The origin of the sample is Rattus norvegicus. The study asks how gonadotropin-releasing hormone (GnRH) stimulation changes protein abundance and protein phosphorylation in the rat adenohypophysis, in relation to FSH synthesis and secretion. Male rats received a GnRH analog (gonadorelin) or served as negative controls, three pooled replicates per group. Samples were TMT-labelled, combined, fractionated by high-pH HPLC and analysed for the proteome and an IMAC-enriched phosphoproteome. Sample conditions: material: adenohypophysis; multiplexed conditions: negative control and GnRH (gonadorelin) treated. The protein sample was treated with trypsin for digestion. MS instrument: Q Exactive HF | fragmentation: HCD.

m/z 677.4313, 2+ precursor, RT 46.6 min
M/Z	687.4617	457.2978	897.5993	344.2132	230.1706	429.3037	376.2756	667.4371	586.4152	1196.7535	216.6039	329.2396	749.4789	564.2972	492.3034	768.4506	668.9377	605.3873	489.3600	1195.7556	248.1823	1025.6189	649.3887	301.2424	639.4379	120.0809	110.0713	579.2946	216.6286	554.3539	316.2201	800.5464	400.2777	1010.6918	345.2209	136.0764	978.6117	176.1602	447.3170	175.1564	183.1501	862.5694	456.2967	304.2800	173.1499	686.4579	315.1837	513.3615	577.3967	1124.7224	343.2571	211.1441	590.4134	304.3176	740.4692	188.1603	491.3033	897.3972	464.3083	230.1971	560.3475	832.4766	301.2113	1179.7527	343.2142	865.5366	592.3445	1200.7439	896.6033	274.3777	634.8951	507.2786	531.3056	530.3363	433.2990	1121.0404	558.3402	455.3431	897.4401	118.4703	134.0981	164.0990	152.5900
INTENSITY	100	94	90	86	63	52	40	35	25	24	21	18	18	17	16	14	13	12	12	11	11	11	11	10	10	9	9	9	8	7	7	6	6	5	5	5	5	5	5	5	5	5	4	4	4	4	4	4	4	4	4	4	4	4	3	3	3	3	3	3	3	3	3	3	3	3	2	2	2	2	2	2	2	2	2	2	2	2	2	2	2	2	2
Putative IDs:
1) [TMT6plex]-VYIYPLK[TMT6plex] (prob. 99%)
Formula: C62[13C]8H110N10[15N]2O14
Error: +0.5 ppm
Taxon: Rattus norvegicus
Observed mass: 1352.848 Da
Residues the ladder does not order: none
Ion assignments: Y immonium = 136.0764, whole tag = 230.1706, a1 = 301.2424, b1 = 329.2396, y1 = 376.2756, a2 = 464.3083, y2 = 489.3600, b2 = 492.3034, a3 = 577.3967, y3 = 586.4152, b3 = 605.3873, y4 = 749.4789, b4 = 768.4506, y5 = 862.5694, y6 = 1025.6189
Likely interfering peptide: [TMT6plex]-NIPIPTLK[TMT6plex] (2+, m/z 677.45): b2 = 457.2978, b3 = 554.3539, y3 = 590.4134, b4 = 667.4371, y4 = 687.4617, y5 = 800.5464, b6 = 865.5366, y6 = 897.5993